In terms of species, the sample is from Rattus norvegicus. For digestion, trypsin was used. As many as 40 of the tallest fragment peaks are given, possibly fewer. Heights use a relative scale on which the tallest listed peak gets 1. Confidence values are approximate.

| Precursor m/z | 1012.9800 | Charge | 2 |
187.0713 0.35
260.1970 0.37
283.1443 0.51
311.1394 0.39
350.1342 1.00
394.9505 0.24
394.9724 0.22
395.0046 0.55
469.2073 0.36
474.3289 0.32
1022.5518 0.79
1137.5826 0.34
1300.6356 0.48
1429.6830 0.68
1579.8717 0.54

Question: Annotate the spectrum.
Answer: y2+ +LK at 260.1970, y4+ +TI at 474.3289, y9+ at 1022.5518, y10+ +D at 1137.5826, y11+ +Y at 1300.6356, y12+ +E at 1429.6830, b2+ +GE at 187.0713, b3+ +Y at 350.1342, int. YF-CO at 283.1443, int. YF at 311.1394

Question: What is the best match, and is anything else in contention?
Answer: {"GEYFVEYDGENTFTILK": "very strong"}

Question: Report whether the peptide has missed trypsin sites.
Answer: Count: 0.

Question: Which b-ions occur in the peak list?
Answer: b2 and b3.